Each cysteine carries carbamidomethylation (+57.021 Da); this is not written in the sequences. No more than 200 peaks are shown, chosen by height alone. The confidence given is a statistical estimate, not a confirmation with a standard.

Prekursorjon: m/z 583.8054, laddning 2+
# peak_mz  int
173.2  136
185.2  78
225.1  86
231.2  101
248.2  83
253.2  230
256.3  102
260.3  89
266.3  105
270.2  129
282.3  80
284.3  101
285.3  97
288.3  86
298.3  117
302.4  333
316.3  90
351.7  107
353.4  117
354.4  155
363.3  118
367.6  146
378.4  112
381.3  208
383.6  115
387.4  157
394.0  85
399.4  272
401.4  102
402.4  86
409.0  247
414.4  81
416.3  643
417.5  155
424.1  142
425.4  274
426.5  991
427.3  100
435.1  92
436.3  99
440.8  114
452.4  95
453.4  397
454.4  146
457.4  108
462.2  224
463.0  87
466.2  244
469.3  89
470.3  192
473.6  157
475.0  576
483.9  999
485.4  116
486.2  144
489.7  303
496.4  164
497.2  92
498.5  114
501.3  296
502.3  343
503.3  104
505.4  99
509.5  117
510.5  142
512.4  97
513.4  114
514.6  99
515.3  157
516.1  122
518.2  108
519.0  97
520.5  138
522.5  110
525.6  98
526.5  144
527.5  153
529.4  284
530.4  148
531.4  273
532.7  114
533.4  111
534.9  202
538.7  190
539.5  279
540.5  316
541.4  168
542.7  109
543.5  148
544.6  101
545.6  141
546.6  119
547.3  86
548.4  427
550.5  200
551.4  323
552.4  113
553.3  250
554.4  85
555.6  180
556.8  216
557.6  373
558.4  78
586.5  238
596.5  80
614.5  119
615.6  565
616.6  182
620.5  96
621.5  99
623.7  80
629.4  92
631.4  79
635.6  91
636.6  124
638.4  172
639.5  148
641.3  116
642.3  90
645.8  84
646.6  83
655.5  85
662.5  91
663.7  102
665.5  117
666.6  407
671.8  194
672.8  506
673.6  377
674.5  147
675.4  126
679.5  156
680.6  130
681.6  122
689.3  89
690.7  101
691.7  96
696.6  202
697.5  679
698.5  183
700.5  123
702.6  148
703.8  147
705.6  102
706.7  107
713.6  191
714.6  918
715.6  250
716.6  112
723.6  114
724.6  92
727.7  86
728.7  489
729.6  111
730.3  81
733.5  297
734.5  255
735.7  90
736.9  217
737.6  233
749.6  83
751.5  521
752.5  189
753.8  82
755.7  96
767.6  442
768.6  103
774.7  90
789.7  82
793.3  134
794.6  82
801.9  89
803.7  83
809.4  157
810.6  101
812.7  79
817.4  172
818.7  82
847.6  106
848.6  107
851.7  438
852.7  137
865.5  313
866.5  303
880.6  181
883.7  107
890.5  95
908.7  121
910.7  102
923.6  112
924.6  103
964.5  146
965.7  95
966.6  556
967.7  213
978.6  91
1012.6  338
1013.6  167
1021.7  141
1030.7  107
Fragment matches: 302.4 is y2 +FK(+8), 416.3 is y3 +N, 529.4 is y4 +I, 586.5 is y5 +G, 714.6 is y6 +Q, 851.7 is y7 +H, 426.5 is y7^2+, 966.6 is y8 +D, 483.9 is y8^2+, 540.5 is y9^2+ +L, 316.3 is b3 +SLD, 453.4 is b4 +H, 638.4 is b6 +QG, 751.5 is b7 +I, 865.5 is b8 +N, 1012.6 is b9 +F, 284.3 is y2-18, 298.3 is b3-18, 282.3 is b5-18^2+, 620.5 is b6-18, 733.5 is b7-18, 847.6 is b8-18, 288.3 is a3, 454.4 is b4 13C, 715.6 is y6 13C, 752.5 is b7 13C, 852.7 is y7 13C, 967.7 is y8 13C, 1013.6 is b9 13C
Top hit: SLDHQGINFK(+8) - 0.99
Elemental formula: C45[13C]6H79N13[15N]2O16
Monoisotopic mass: 1165.5971 Da
Mass error: -0.7 ppm
Share of listed intensity explained: 27%
Bonds covered: 9 of 9
From protein: Paired amphipathic helix protein Sin3a (Sin3a, Q60520)

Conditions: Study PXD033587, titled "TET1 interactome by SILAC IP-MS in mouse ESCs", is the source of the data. organism=Mus musculus. Recorded for this sample: material: embryonic stem cells; silac mix: empty vector IP (light) vs Tet1 FLAG IP (heavy). Proteins were proteolysed with trypsin. Peptides were fragmented with CID and the spectra were recorded on LTQ Orbitrap Velos. The fragment scans are low resolution (about ±0.5 m/z).